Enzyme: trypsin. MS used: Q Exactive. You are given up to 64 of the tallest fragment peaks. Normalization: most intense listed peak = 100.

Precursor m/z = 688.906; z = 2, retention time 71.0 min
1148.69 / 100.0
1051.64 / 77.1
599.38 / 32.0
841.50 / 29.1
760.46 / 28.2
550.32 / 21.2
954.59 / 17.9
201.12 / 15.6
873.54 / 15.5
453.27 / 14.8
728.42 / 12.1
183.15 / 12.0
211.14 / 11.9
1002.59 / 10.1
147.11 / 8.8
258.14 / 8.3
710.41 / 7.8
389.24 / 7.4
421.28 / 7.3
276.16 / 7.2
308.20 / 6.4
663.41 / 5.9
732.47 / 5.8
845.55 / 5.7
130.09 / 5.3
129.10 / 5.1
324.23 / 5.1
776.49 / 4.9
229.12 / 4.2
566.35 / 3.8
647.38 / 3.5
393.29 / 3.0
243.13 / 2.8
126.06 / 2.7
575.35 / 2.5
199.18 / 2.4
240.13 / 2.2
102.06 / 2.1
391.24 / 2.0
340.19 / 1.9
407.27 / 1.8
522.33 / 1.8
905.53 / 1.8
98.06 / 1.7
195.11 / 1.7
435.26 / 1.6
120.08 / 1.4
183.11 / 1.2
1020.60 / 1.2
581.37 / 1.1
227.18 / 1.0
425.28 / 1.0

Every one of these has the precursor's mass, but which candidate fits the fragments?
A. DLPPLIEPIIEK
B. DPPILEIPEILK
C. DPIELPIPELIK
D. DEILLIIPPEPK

Option A. Looking at matched b and y ions, we get 10 for A, 4 for B, 3 for C and 1 for D.

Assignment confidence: confident
Labelled peaks: 147.11 y1; 276.16 y2; 389.24 y3; 599.38 y5; 728.42 y6; 841.50 y7; 954.59 y8; 1051.64 y9; 1148.69 y10; 229.12 b2; 129.10 y1-H2O; 130.09 y1-NH3; 258.14 y2-H2O; 581.37 y5-H2O; 710.41 y6-H2O; 201.12 a2; 183.15 int LP-CO; 195.11 int PP; 199.18 int LI-CO; 211.14 int LP; 227.18 int LI; 243.13 int IE; 308.20 int LPP; 324.23 int PLI; 340.19 int IEP; 421.28 int LPPL; 453.27 int PLIE; 550.32 int PPLIE; 647.38 int PPLIEP; 663.41 int PLIEPI; 102.06 imm E